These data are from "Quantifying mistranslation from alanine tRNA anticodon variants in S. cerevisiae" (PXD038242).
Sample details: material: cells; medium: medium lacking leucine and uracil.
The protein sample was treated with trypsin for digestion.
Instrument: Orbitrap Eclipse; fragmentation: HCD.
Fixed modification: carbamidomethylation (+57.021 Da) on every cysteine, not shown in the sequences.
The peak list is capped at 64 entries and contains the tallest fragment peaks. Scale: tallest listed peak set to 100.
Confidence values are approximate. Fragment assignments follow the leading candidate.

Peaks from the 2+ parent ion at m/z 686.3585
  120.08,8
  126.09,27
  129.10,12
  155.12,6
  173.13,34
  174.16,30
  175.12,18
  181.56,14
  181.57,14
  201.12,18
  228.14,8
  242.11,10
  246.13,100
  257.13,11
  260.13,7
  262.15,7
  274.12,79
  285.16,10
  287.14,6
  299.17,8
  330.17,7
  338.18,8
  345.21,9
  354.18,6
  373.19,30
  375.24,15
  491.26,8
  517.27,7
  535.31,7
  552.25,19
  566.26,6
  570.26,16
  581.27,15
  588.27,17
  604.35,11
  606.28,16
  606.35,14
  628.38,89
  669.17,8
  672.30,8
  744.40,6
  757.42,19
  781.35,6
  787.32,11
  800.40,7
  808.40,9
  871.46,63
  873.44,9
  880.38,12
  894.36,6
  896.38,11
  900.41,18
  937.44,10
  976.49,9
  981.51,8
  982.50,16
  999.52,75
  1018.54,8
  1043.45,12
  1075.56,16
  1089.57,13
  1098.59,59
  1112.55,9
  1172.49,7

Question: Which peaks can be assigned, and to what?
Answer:
246.13	a2
628.38	y6
274.12	b2
999.52	y9
871.46	y8
1098.59	y10
173.13	int LS-CO
373.19	b3
757.42	y7
175.12	y1
201.12	int LS
982.50	y9-NH3
375.24	y3
228.14	int VQ
981.51	y9-H2O
491.26	y9-H2O 2+
262.15	y2

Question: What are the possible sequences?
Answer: CLVQNEPGVLSR
Estimated confidence: confident, 99%

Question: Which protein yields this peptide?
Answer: Acetolactate synthase small subunit, mitochondrial (ILV6, P25605), residues 82 to 93.

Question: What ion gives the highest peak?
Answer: The signal at m/z 246.13 is annotated a2: the first 2 residues (CL), charge 1+, minus CO.

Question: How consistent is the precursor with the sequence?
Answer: Calculation gives m/z 686.3561, hence an error of +3.5 ppm.